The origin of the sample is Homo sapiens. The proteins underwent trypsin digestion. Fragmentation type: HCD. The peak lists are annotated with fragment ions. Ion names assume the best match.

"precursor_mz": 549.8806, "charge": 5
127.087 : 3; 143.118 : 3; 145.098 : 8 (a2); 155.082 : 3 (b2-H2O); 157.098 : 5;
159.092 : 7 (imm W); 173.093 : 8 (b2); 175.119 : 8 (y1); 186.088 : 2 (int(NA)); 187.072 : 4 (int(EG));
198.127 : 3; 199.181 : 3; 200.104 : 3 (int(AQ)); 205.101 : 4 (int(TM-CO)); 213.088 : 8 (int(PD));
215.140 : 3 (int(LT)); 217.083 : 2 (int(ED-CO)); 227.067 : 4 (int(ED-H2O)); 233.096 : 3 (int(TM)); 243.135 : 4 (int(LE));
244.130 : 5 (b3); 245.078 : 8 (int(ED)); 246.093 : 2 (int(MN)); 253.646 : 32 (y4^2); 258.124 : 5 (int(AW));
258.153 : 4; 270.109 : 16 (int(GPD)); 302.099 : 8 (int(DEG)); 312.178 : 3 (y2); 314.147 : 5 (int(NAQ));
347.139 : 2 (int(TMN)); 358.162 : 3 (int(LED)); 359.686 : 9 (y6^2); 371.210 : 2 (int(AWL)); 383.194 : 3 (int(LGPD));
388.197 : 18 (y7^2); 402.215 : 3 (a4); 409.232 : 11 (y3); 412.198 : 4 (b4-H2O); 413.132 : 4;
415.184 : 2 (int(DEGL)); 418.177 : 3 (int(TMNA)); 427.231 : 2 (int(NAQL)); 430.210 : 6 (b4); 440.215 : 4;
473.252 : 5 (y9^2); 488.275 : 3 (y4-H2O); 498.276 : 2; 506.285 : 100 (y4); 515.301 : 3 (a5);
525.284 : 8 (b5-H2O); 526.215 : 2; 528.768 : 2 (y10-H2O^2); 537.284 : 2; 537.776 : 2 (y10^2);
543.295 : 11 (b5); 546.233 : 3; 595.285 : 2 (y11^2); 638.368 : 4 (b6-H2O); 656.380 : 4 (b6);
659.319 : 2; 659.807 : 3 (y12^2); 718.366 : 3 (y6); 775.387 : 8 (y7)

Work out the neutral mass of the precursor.
2744.367 Da, where the mass equals 5 times (m/z − 1.00728).

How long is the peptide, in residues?
A total of 25 residues.

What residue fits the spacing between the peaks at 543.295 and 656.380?
The gap comes to 113.085. The residue that fits is leucine or isoleucine (L/I), residue mass 113.084.

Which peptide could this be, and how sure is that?
- TAAWLLTMNAQLLEDEGLGPDPPHR (confidence 99%)

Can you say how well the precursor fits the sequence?
Theoretical m/z 549.8791; mass error +2.7 ppm.

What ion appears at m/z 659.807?
The annotation at m/z 659.807 is y12^2, which stands for the last 12 residues (EDEGLGPDPPHR), charge 2+.

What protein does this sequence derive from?
Disabled homolog 2-interacting protein (DAB2IP, Q5VWQ8), residues 1002 to 1026.